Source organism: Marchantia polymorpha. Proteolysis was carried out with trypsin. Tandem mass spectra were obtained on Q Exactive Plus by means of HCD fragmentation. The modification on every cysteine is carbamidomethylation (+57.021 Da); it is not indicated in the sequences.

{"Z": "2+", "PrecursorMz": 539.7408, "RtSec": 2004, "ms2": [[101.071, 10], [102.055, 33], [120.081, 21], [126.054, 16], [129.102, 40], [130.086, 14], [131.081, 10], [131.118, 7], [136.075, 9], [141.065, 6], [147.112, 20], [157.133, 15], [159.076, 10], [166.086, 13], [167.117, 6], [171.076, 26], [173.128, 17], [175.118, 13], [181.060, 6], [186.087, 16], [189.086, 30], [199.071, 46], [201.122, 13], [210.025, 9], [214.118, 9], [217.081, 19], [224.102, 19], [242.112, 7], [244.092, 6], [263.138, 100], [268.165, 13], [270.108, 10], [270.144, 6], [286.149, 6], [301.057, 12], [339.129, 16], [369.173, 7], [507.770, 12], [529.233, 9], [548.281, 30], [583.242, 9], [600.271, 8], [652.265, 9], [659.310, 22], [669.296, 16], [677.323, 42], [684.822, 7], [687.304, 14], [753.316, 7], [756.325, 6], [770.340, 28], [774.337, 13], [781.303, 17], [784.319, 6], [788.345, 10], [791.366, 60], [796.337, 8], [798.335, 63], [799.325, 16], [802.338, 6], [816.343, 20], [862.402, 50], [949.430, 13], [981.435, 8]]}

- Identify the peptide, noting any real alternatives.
  ESANEREPF, strong, 90%

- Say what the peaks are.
  y2 (263.14) | b7-H2O (798.34) | y6 (791.37) | y7 (862.40) | b2-H2O (199.07) | y5 (677.32) | a1 (102.06) | y4 (548.28) | a2 (189.09) | y5-H2O (659.31) | imm. F (120.08) | b7 (816.34) | b2 (217.08) | b6-H2O (669.30) | int(AN) (186.09) | b7-NH3 (799.33) | b6 (687.30) | y6-NH3 (774.34) | y1 (166.09) | y8 (949.43) | int(SA-CO) (131.08) | int(SA) (159.08) | b3-H2O (270.11) | a7 (788.35) | int(NERE) (529.23) | int(ER) (286.15) | int(NE) (244.09) | int(SA-H2O) (141.07)

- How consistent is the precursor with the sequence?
  Calc. m/z 539.7436, error -5.2 ppm.

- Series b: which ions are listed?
  b2, b6 and b7.

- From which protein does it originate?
  Purple acid phosphatase (Mp_7g10880, A0AAF6BY89), residues 242 to 250 (not unique: other genes encoding it, 1).